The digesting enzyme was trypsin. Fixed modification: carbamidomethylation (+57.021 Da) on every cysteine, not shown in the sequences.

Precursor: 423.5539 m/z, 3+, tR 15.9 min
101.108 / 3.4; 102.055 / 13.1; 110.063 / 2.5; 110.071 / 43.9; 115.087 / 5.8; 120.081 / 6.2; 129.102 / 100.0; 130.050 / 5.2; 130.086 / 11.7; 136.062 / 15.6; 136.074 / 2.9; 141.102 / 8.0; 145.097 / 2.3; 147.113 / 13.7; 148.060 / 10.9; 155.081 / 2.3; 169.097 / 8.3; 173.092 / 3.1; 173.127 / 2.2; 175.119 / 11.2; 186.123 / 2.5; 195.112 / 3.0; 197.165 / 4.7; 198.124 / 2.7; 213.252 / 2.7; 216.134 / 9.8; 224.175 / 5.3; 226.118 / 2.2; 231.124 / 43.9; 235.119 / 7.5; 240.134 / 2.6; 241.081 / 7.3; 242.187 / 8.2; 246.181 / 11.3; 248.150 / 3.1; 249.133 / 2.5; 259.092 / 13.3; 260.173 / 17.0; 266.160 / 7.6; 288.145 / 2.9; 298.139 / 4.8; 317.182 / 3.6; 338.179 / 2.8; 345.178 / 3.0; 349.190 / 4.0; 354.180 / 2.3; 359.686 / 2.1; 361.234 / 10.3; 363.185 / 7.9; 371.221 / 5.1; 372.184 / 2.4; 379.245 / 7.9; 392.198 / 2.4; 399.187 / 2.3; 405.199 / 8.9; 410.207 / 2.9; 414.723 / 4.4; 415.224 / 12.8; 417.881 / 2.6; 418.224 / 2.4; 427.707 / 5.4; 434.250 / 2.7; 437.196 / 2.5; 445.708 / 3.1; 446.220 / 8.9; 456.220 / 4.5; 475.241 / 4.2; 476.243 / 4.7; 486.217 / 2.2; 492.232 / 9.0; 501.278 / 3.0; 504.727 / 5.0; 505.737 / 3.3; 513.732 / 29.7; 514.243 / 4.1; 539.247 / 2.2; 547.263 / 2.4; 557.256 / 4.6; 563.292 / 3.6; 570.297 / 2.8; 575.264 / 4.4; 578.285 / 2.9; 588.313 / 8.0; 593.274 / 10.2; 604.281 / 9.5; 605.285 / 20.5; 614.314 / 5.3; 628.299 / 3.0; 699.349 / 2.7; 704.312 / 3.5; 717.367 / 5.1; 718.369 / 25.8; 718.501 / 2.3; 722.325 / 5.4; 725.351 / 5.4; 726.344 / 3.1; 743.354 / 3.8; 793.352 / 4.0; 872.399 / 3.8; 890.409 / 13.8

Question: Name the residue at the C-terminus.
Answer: E, that is, glutamate.

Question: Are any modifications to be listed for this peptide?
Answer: No modifications to list.

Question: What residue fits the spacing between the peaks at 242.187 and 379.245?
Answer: A residue mass of 137.059, that of histidine (H), matches the observed gap of 137.058.

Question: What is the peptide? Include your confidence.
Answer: LKHPAETSKEE
Confidence in the match: 0.99
Close rivals: none found

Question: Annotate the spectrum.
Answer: 101.108 is K immonium | 102.055 is E immonium | 110.071 is H immonium | 130.050 is y1-H2O | 148.060 is y1 | 224.175 is b2-H2O | 242.187 is b2 | 259.092 is y2-H2O | 298.139 is int PAE | 317.182 is int TSK | 345.178 is int SKE | 361.234 is b3-H2O | 379.245 is b3 | 399.187 is int PAET | 405.199 is y3 | 417.881 is prec-NH3^3 | 434.250 is int KHPA | 437.196 is y8-NH3^2 | 445.708 is y8^2 | 486.217 is int PAETS | 492.232 is y4 | 514.243 is y9^2 | 575.264 is y5-H2O | 578.285 is y10^2 | 593.274 is y5 | 614.314 is int PAETSK | 704.312 is y6-H2O | 722.325 is y6 | 793.352 is y7 | 872.399 is y8-H2O | 890.409 is y8

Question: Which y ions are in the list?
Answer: y1, y3, y4, y5, y6, y7, y8, y9 and y10.